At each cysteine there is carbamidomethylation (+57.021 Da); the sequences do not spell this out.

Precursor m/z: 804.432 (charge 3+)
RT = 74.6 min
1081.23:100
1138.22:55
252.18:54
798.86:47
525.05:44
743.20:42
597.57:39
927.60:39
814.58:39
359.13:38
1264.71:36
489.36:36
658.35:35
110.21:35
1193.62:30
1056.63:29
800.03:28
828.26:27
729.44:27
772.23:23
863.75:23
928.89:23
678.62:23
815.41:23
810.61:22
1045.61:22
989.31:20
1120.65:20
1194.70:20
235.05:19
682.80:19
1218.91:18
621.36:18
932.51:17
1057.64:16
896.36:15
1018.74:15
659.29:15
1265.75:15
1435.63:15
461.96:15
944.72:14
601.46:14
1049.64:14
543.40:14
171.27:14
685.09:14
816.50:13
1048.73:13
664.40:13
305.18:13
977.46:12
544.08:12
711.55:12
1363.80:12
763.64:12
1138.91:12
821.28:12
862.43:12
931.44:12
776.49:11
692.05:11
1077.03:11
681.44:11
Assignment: HNALNATAALAVAHELGVPSDAIR
Confidence: 0.99
Competing matches: none
Mods: none
Chemical formula: C104H171N33O33
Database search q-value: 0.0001
Residues the ladder does not order: H1-N2, A3-N5, T7-L10, P19-D21, A22-R24
Interpreted peaks: 359.13 y3; 658.35 y6; 814.58 y8; 927.60 y9; 1056.63 y10; 1193.62 y11; 597.57 y11²⁺; 1264.71 y12; 1363.80 y13; 682.80 y13²⁺; 896.36 y18²⁺; 931.44 y19²⁺; 252.18 b2; 621.36 b6; 977.46 b10; 489.36 b10²⁺; 1048.73 b11; 525.05 b11²⁺; 678.62 b14²⁺; 743.20 b15²⁺; 828.26 b17²⁺; 685.09 b21³⁺; 543.40 y5-H2O; 235.05 b2-NH3; 305.18 b3-H2O; 776.49 b8-NH3; 798.86 parent-H2O³⁺; 110.21 Imm-H; 659.29 y6 13C; 815.41 y8 13C; 1057.64 y10 13C; 1194.70 y11 13C; 1265.75 y12 13C

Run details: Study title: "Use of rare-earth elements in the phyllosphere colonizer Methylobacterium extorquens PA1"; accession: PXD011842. Material from Methylorubrum extorquens PA1 was analysed. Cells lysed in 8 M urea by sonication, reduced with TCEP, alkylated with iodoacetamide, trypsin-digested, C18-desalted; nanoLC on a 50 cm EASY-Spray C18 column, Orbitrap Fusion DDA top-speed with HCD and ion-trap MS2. The sample: strain: PA1; material: bacterial cells. The protease here was trypsin. For these measurements the instrument was Orbitrap Fusion and fragmentation was done by HCD. Low-resolution MS/MS; allow 0.5 m/z on fragment masses.